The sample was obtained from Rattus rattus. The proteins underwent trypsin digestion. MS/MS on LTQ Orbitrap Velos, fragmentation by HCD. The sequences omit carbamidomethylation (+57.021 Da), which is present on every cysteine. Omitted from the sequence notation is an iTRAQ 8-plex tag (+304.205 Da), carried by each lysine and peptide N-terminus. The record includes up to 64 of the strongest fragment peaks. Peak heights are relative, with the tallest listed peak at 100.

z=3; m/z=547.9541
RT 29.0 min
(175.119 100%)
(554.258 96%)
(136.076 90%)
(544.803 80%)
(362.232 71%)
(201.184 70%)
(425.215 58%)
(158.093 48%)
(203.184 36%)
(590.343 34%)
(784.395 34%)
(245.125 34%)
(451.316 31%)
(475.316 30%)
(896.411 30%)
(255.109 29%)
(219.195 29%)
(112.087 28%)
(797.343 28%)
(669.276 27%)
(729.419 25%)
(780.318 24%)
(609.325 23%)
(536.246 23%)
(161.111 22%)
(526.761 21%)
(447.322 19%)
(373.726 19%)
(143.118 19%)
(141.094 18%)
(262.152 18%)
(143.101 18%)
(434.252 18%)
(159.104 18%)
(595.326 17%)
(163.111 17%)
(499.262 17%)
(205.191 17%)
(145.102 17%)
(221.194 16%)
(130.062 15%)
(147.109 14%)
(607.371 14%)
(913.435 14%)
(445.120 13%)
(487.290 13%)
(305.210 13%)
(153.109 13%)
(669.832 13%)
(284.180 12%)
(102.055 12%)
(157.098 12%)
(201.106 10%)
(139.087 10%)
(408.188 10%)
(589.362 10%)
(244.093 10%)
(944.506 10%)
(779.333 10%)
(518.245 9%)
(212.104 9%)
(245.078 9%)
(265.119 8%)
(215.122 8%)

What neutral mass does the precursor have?
1640.840 Da, which is the difference m/z − 1.00728 multiplied by 3.

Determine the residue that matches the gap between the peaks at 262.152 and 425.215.
Taking the difference yields 163.063, in agreement with tyrosine (Y), residue mass 163.063.

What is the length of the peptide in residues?
11 residues long.

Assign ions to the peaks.
y(1) = 175.119, y(4) = 554.258, imm(Y) = 136.076, b(7)^2+ = 544.803, b(1) = 362.232, y(3) = 425.215, y(1)-17 = 158.093, b(3) = 590.343, y(2)-17 = 245.125, b(2) = 475.316, y(7) = 896.411, imm(R-17) = 112.087, y(6) = 797.343, y(5) = 669.276, b(4)-17 = 729.419, y(6)-17 = 780.318, b(8)^2+ = 609.325, y(4)-18 = 536.246, y(8)^2+ = 526.761, a(2) = 447.322, b(4)^2+ = 373.726, y(2) = 262.152, internal DRVQ = 499.262, b(6)^2+ = 487.290, whole tag = 305.210, imm(E) = 102.055, y(3)-17 = 408.188, internal QD = 244.093, y(6)-18 = 779.333, y(8)-17^2+ = 518.245, internal DE = 245.078

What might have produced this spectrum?
GLDRVQDEYSR - 99%

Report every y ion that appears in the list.
y1, y2, y3, y4, y5, y6, y7 and y8.

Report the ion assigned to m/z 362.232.
What appears at m/z 362.232 is b(1), namely the first residue (G), charge 1+.